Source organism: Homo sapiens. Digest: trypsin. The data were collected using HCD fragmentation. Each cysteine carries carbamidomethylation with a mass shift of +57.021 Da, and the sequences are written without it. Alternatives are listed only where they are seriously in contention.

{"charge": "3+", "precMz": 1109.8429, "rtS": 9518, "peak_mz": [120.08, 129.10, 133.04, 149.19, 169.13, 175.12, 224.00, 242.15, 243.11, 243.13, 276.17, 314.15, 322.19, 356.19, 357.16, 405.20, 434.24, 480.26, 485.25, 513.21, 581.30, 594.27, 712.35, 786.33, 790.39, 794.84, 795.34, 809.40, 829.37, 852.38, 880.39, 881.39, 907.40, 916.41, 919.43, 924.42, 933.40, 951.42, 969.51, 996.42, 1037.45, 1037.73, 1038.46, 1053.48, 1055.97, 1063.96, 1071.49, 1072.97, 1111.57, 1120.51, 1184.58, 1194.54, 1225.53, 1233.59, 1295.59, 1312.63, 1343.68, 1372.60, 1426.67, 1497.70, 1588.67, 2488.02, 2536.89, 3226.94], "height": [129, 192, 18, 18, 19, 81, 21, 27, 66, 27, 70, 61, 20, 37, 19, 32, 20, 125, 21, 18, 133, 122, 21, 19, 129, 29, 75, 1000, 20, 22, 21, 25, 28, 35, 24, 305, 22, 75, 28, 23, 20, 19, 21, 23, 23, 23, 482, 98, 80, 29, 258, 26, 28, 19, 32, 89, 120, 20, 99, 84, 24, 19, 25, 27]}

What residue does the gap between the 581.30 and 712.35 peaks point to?
The residue mass of methionine (M) is 131.04, which matches the gap of 131.05.

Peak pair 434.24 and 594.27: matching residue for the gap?
The interval measures 160.03 and matches cysteine (C) with carbamidomethylation, residue mass 160.03.

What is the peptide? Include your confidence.
ASFKCPVCSSTFTDLEANQLFDPMTGTFR, secure

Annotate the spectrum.
y7 = 809.40 | y9 = 1071.49 | y8 = 924.42 | y10 = 1184.58 | y5 = 581.30 | imm(F) = 120.08 | b7 = 790.39 | y4 = 480.26 | b5 = 594.27 | y12 = 1426.67 | y11 = 1312.63 | y13 = 1497.70 | y1 = 175.12 | b17++ = 951.42 | internal FK = 276.17 | internal NQ = 243.11 | internal ANQ = 314.15 | internal NQL = 356.19 | y7++ = 405.20 | b14++ = 794.84 | b20-NH3++ = 1120.51 | y8-NH3 = 907.40 | b11 = 1225.53 | internal LE = 243.13 | internal QL = 242.15 | y16-NH3++ = 919.43 | b14 = 1588.67 | y9-H2O = 1053.48 | b19-NH3++ = 1063.96 | b8-NH3 = 933.40 | internal KCPV = 485.25 | b9 iso1 = 1038.46 | y6 = 712.35 | b12 = 1372.60 | y2 = 322.19 | b4 = 434.24 | b9 = 1037.45 | b14-NH3++ = 786.33 | internal CPV = 357.16 | imm(C(cam)) = 133.04